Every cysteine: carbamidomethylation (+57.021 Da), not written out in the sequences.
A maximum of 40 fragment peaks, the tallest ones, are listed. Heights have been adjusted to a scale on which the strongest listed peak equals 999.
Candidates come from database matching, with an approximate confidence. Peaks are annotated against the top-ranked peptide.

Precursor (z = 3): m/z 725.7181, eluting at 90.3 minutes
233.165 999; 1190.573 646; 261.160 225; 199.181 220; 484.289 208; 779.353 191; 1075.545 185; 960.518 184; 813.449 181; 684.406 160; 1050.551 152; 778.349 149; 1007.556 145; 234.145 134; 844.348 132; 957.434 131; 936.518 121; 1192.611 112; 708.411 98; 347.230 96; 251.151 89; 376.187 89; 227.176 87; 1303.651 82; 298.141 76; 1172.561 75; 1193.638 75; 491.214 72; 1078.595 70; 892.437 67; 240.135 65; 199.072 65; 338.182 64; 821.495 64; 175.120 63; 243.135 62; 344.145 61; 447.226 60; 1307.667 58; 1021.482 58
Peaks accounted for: 199.181 a2, 227.176 b2, 1050.551 y9, 1307.667 y11
ID: LLENGLEVWAPHGNLHFTK - possible
Neutral mass: 2174.132 Da
Likely co-fragmented peptide: FLDDFESLHLSK [z=2] - 234.145 y2, 261.160 b2, 347.230 y3, 376.187 b3, 484.289 y4, 491.214 b4, 684.406 y6, 813.449 y7, 960.518 y8, 1075.545 y9, 1190.573 y10, 1303.651 y11

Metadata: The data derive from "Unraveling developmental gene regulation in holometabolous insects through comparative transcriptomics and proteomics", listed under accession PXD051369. Taxon: Bombyx mori. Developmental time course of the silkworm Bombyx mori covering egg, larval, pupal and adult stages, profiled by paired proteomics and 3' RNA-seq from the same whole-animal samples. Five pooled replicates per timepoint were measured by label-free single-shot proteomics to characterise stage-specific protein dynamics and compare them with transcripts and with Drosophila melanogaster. Recorded for this sample: material: whole animal; time: pupa, day 3 post-pupation; stage: pupa. The digestion used trypsin. Mass spectrometer Orbitrap Exploris 480, fragmentation HCD.